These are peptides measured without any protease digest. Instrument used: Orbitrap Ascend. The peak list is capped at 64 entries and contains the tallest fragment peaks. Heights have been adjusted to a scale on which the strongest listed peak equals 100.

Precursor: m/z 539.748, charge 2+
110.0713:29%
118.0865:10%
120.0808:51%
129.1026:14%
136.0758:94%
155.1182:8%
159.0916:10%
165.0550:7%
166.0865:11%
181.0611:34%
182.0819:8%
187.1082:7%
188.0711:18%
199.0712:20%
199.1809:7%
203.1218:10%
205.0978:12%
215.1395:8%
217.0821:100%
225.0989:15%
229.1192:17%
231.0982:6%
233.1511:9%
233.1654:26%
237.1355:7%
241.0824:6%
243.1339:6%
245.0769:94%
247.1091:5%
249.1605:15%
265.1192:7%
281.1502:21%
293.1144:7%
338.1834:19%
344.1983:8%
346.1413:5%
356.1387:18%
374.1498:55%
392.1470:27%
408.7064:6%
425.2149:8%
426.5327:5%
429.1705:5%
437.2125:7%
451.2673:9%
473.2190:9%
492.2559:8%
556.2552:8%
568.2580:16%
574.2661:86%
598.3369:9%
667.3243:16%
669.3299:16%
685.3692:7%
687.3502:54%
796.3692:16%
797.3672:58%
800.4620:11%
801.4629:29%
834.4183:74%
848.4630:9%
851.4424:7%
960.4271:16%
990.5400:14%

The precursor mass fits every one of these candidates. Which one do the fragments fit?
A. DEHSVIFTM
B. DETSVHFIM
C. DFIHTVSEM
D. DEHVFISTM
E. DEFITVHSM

E; DEFITVHSM. Matched b and y ions: 2 for A, 2 for B, 1 for C, 2 for D and 7 for E.

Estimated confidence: 99%
Peak assignments:
- a2, 217.0821
- b2, 245.0769
- y5, 574.2661
- y7, 834.4183
- y3, 374.1498
- y6, 687.3502
- Imm-F, 120.0808
- Imm-H, 110.0713
- b3, 392.1470
- int. TVH, 338.1834
- y3-18, 356.1387
- int. HS, 225.0989
- int. ITVH, 451.2673
- y4, 473.2190
- y5-18, 556.2552
- int. IT, 215.1395
- int. TVHS, 425.2149
- int. VH, 237.1355
- y7-18^2+, 408.7064